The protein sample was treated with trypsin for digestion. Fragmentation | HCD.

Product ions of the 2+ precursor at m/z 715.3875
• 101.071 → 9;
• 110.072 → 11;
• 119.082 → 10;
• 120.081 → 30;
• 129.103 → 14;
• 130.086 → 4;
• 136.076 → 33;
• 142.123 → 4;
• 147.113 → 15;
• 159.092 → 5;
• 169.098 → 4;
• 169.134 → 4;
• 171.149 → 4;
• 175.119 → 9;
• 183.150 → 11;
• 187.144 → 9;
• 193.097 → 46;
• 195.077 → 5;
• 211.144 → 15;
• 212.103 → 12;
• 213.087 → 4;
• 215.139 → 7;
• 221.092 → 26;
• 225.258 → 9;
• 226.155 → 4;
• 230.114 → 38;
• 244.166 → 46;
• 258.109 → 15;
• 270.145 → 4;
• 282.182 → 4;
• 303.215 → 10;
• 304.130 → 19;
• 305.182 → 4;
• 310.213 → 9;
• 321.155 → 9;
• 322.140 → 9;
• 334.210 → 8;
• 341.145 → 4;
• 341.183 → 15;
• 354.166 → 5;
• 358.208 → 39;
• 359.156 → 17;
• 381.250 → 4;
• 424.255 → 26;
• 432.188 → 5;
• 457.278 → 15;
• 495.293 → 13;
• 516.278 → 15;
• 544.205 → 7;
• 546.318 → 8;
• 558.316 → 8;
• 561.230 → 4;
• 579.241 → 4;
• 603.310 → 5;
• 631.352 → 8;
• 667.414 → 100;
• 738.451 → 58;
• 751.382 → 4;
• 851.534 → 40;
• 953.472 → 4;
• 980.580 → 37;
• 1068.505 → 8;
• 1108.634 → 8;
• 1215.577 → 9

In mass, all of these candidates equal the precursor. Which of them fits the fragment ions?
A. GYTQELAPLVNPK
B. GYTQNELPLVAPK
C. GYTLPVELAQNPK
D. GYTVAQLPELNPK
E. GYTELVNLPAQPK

Choose A, GYTQELAPLVNPK. Matched b and y ions by option: 13 for A, 6 for B, 7 for C, 6 for D and 5 for E.

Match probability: 99%
Ion assignments: immonium Q 101.07, y1-H2O 129.10, y1-NH3 130.09, immonium Y 136.08, y1 147.11, AP internal 169.10, PL-CO internal 183.15, a2 193.10, PL internal 211.14, NP internal 212.10, b2 221.09, y2-H2O 226.16, TQ internal 230.11, y2 244.17, QE internal 258.11, LAP internal 282.18, b3-H2O 304.13, PLV internal 310.21, b3 322.14, y6++ 334.21, TQE-H2O internal 341.15, y3-NH3 341.18, y3 358.21, TQE internal 359.16, APLV internal 381.25, PLVN internal 424.26, b4-H2O 432.19, y4 457.28, b5-H2O 561.23, b5 579.24, y6 667.41, y7 738.45, y8 851.53, y9 980.58, y10 1108.63